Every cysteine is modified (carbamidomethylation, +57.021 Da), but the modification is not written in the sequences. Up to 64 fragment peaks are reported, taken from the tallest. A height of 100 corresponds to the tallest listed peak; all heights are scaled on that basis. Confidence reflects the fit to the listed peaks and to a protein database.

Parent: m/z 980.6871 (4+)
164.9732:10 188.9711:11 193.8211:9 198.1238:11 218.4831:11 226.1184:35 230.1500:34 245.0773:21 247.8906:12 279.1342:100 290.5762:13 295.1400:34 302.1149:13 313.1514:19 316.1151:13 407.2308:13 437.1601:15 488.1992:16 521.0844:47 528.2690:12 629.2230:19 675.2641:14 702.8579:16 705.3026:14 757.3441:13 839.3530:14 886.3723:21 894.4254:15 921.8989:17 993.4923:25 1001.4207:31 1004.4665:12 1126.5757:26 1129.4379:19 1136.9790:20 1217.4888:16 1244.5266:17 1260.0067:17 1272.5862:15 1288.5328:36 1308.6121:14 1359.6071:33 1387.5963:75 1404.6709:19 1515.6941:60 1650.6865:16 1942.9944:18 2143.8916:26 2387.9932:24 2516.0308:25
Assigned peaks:
- y2, 279.1342
- y3, 407.2308
- y8, 894.4254
- y9, 993.4923
- y13++, 702.8579
- b2, 245.0773
- b6, 757.3441
- b8, 1001.4207
- b10, 1217.4888
- b11, 1288.5328
- b12, 1387.5963
- b13, 1515.6941
- b16++, 921.8989
- b18, 2143.8916
- b19++, 1136.9790
- b21, 2516.0308
- b21+++, 839.3530
- y21-NH3, 2387.9932
- a12, 1359.6071
- int PQ-CO, 198.1238
- int PQ, 226.1184
- int TK, 230.1500
- int PQS-H2O, 295.1400
- int DW, 302.1149
- int PQS, 313.1514
- int DEA, 316.1151
- int PDDWD, 629.2230
ID: DERENIEDESAVKPDDWDENEPQSVVDEAATKPY
Certainty: 90%
Molecular formula: C165H247N43O68; Error: +0.0 ppm; Share of listed intensity explained: 67%; Taxon: Caenorhabditis elegans; Order not shown by the fragments: D1-E2, R3-I6, E7-D8, E9-S10, P14-D16, W17-D18, N20-E21, P22-V25, D27-T31, P33-Y34

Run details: Biological source: Caenorhabditis elegans. Experimental condition: strain: syp-4::ha(ie29); gfp::cosa-1(meIs8); genotype: HA-tagged SYP-4, GFP-tagged COSA-1; material: meiotic nuclei from germline; time: young adult (48 hours after L1); medium: peptone-enriched nematode growth medium with E. coli OP50; treatment: bait: anti-HA antibody (SYP-4::HA); extract: anti-HA immunoprecipitation, in-gel digestion. For digestion, chymotrypsin was used.